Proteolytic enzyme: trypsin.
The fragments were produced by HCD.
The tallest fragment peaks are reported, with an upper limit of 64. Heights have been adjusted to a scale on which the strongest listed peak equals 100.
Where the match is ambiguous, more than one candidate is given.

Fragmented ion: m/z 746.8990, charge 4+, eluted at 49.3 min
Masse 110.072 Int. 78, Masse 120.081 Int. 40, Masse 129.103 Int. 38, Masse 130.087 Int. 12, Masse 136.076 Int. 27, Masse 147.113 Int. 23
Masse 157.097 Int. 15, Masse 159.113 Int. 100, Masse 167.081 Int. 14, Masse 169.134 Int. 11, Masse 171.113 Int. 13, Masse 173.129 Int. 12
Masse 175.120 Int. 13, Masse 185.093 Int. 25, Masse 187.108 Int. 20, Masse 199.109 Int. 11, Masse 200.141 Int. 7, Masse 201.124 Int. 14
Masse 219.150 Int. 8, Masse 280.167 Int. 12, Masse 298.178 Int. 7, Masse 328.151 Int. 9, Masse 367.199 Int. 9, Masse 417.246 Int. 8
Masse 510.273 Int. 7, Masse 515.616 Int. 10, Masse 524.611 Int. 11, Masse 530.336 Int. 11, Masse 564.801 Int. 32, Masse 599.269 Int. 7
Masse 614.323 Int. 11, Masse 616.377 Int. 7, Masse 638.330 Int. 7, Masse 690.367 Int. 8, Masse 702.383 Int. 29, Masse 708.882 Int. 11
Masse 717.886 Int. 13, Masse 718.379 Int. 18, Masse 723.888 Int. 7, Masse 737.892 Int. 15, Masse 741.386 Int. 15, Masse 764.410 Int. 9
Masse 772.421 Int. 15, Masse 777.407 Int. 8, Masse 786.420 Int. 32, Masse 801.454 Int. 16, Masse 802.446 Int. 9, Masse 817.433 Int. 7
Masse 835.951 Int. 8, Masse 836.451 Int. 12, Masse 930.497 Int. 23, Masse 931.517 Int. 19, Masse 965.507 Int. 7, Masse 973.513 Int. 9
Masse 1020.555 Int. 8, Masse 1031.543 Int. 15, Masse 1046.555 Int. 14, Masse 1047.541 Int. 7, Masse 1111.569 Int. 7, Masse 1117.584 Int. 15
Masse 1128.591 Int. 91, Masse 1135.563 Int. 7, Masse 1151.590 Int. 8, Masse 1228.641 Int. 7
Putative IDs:
  SVPSLSLQDIPREPTHVPTEVGDINGVK, 90%
Modified residues: none | Chemical formula: C130H214N36O44 | Theoretical neutral mass: 2983.5615 Da | Mass error: +1.8 ppm | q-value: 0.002 | Neutral mass: 2983.567 Da | Stretches of unproven order: S1-V2, P3-H16, G22-D23, N25-V27
Annotation:
ion	m/z
Imm-H	110.07
y1-H2O	129.10
y1-NH3	130.09
y1	147.11
VG internal	157.10
a2	159.11
PS-H2O internal	167.08
PT-CO internal	171.11
SL-CO internal	173.13
PS internal	185.09
b2	187.11
PT internal	199.11
SL internal	201.12
PSL-H2O internal	280.17
PSL internal	298.18
EPT internal	328.15
y4	417.25
y5	530.34
y11²⁺	564.80
PTEVGD internal	599.27
y12²⁺	614.32
y7	702.38
y8	801.45
y9	930.50
y19-H2O²⁺	1020.56
y10	1031.54
y11-NH3	1111.57
y11	1128.59